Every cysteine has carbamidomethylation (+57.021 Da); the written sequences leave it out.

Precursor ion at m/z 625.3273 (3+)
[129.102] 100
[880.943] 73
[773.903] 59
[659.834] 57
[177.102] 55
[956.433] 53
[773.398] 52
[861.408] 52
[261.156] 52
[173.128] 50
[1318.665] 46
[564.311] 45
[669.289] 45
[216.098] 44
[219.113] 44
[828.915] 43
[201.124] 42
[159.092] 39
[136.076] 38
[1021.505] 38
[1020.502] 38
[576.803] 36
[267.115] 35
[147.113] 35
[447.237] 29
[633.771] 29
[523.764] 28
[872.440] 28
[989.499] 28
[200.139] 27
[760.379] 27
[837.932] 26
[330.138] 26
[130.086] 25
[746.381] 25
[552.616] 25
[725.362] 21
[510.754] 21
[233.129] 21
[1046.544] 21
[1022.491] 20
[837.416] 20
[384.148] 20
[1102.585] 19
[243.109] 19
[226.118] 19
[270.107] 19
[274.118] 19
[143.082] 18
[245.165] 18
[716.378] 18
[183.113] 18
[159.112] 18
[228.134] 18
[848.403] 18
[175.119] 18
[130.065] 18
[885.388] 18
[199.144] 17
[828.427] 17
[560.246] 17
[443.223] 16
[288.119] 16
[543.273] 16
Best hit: LSQNISELKDGELWNK
Assignment confidence: confident
Alternatives: none in contention
Elemental formula: C82H132N22O28 | Calculated mass: 1872.9581 Da | Error: +1.0 ppm
Fragment ions:
[129.102] 100 <y1-H2O>
[880.943] 73 <y15²⁺>
[773.903] 59 <y13²⁺ 13C>
[659.834] 57 <y11²⁺>
[177.102] 55 <unassigned>
[956.433] 53 <unassigned>
[773.398] 52 <y13²⁺>
[861.408] 52 <y7>
[261.156] 52 <y2>
[173.128] 50 <a2>
[1318.665] 46 <y11>
[564.311] 45 <unassigned>
[669.289] 45 <unassigned>
[216.098] 44 <unassigned>
[219.113] 44 <unassigned>
[828.915] 43 <y14-NH3²⁺>
[201.124] 42 <b2>
[159.092] 39 <immonium W>
[136.076] 38 <unassigned>
[1021.505] 38 <unassigned>
[1020.502] 38 <unassigned>
[576.803] 36 <unassigned>
[267.115] 35 <unassigned>
[147.113] 35 <y1>
[447.237] 29 <y3>
[633.771] 29 <unassigned>
[523.764] 28 <unassigned>
[872.440] 28 <y15-NH3²⁺>
[989.499] 28 <y8>
[200.139] 27 <unassigned>
[760.379] 27 <unassigned>
[837.932] 26 <unassigned>
[330.138] 26 <int(SQN)>
[130.086] 25 <y1-NH3>
[746.381] 25 <y6>
[552.616] 25 <unassigned>
[725.362] 21 <unassigned>
[510.754] 21 <unassigned>
[233.129] 21 <unassigned>
[1046.544] 21 <unassigned>
[1022.491] 20 <unassigned>
[837.416] 20 <y14²⁺>
[384.148] 20 <unassigned>
[1102.585] 19 <y9>
[243.109] 19 <unassigned>
[226.118] 19 <unassigned>
[270.107] 19 <unassigned>
[274.118] 19 <unassigned>
[143.082] 18 <unassigned>
[245.165] 18 <unassigned>
[716.378] 18 <y12²⁺>
[183.113] 18 <b2-H2O>
[159.112] 18 <unassigned>
[228.134] 18 <unassigned>
[848.403] 18 <unassigned>
[175.119] 18 <unassigned>
[130.065] 18 <unassigned>
[885.388] 18 <unassigned>
[199.144] 17 <unassigned>
[828.427] 17 <y14-H2O²⁺>
[560.246] 17 <unassigned>
[443.223] 16 <b4>
[288.119] 16 <unassigned>
[543.273] 16 <unassigned>

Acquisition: The specimen is from Homo sapiens. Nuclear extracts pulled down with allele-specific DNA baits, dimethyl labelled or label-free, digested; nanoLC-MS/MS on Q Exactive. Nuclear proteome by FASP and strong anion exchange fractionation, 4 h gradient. The sample: strain: LoVo. The peptides come from proteins digested with trypsin. Peptides were fragmented with HCD.